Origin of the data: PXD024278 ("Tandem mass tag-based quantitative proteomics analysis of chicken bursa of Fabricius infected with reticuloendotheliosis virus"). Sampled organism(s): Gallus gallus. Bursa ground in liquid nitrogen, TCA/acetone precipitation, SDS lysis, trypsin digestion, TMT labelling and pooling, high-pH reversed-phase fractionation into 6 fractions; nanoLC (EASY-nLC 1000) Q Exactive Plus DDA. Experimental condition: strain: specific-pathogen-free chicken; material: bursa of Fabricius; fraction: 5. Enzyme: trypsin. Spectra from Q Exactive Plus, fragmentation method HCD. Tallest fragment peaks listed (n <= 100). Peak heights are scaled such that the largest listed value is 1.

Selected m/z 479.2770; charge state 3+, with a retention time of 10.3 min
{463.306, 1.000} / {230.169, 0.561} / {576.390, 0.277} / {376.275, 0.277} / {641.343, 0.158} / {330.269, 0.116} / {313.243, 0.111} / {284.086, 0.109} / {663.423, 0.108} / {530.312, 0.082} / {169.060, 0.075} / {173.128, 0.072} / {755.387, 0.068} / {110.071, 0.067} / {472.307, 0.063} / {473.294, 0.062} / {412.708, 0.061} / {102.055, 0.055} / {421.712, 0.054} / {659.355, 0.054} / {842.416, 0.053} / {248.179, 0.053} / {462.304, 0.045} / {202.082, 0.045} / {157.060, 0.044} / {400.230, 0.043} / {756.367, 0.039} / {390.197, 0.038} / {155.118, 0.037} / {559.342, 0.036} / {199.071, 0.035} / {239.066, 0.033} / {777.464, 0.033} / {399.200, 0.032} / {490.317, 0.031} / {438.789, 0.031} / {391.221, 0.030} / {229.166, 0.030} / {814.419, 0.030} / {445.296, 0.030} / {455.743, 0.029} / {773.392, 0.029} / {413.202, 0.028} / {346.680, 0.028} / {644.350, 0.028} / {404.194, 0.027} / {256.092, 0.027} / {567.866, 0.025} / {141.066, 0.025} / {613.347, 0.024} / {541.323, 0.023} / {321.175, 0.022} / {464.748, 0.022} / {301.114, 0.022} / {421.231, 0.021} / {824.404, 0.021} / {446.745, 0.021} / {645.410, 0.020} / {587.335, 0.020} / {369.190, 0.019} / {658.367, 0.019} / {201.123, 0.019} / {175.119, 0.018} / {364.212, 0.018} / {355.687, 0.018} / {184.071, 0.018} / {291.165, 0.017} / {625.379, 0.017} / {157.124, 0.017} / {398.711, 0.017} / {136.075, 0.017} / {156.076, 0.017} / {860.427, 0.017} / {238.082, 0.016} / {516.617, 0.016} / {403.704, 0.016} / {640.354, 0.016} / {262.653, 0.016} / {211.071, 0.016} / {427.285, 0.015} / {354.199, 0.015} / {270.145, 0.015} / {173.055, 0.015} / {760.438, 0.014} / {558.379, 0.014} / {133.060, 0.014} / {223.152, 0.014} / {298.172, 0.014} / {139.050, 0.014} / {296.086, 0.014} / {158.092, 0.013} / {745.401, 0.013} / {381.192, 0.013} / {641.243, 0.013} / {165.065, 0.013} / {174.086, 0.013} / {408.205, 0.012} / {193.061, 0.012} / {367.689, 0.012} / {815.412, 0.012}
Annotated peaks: y(1)+ +K(tmt) 376.28 | y(2)+ +S 463.31 | y(3)+ +L 576.39 | y(4)+ +S 663.42 | y(5)+ +N 777.46 | y(6)++ +K(tmt) 567.87 | y(7)++ +D 625.38 | b(4)+ 659.36 | b(5)+ +N 773.39 | b(6)+ +S 860.43 | y(2)-H2O+ 445.30 | y(2)-H2O++ 223.15 | y(3)-H2O+ 558.38 | y(4)-H2O+ 645.41 | y(5)-NH3+ 760.44 | b(2)-H2O+ 169.06 | b(3)-H2O+ 284.09 | b(4)-H2O+ 641.34 | b(4)-H2O++ 321.18 | b(5)-H2O+ 755.39 | b(5)-NH3+ 756.37 | b(6)-H2O+ 842.42 | b(6)-H2O++ 421.71 | a(1)+ 102.06 | a(5)+ 745.40 | int GD 173.06 | int SL-CO 173.13 | int NS-CO 174.09 | int NS-H2O 184.07 | int SL 201.12 | int NS 202.08 | int K(tmt)N 472.31 | int DK(tmt) 473.29 | int GDK(tmt) 530.31 | int K(tmt)NS 559.34 | int DK(tmt)N 587.34 | whole tag 230.17
Suggested sequence: EGDK(tmt)NSLSK(tmt) (very high)
Molecular formula: C55[13C]8H108N14[15N]2O21
Calculated mass: 1434.8084 Da
Precursor error: +0.5 ppm
Matched intensity: 68%
Bonds covered: 7 of 8
Observed mass: 1434.809 Da
Residues the ladder does not order: E1-G2